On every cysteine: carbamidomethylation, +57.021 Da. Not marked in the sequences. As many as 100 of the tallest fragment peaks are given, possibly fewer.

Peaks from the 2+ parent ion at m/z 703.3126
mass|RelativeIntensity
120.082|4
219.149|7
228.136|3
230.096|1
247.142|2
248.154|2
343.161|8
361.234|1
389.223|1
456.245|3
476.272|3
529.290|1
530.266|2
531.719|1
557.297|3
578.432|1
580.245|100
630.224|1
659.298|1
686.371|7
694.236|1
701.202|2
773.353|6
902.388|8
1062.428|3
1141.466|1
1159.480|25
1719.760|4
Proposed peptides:
1. FVPCENEGSNPR 99%
PTMs: only the fixed ones | Molecular formula: C58H88N18O21S | Mass error: +1.0 ppm | Intensity explained: 79% | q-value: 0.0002 | Protein match: Sugar transport protein (CEY00_Acc15717, A0A2R6QNE5) | Species: Actinidia chinensis
Peak annotations: 120.082 -> imm. F | 219.149 -> a2+ | 247.142 -> b2+ | 530.266 -> y5+ | 531.719 -> y9++ | 580.245 -> y10++ | 659.298 -> y6+ | 773.353 -> y7+ | 902.388 -> y8+ | 1062.428 -> y9+ | 1141.466 -> y10-H2O+ | 1159.480 -> y10+

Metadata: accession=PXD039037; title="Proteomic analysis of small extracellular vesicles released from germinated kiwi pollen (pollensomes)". The sample is from Actinidia chinensis. Sample details: material: extracellular vesicles from pollen; treatment: germinated pollen; medium: germination medium (10% sucrose, boric acid, calcium nitrate). Protease: trypsin. MS/MS acquired on TripleTOF 6600.